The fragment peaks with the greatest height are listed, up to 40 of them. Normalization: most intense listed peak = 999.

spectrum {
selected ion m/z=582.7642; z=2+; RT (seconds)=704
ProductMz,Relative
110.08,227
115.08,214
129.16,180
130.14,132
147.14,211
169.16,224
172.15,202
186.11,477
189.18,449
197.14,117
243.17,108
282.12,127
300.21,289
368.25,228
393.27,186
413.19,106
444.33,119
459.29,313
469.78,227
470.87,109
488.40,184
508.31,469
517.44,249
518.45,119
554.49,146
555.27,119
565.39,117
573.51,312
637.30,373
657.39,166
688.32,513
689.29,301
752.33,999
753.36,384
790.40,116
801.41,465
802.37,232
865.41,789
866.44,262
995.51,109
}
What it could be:
#1 GGGQLDEDM(+15.99)VK (almost certain)
Chemical formula: C46H77N13O20S | Monoisotopic mass: 1163.5129 Da | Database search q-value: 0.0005 | Observed mass: 1163.514 Da | Order not fixed by the main ion series: M9-V10
Annotation: 115.08 b2, 129.16 y1-18, 147.14 y1, 172.15 b3, 282.12 b4-18, 300.21 b4, 393.27 y3, 413.19 b5, 488.40 y8-18^2, 508.31 y4, 554.49 y10^2, 573.51 p-18^2, 637.30 y5, 657.39 b7, 752.33 y6, 753.36 y6+i, 865.41 y7, 866.44 y7+i

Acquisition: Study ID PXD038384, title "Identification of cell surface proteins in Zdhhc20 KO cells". The sample comes from Mus musculus. Experimental condition: material: pancreatic cancer cells; genotype: wild type (parental); extract: cell surface biotinylation enrichment. Proteolysis was carried out with trypsin. Acquisition details: instrument Orbitrap Fusion Lumos, fragmentation HCD. Expect fragment mass errors of up to 0.5 m/z.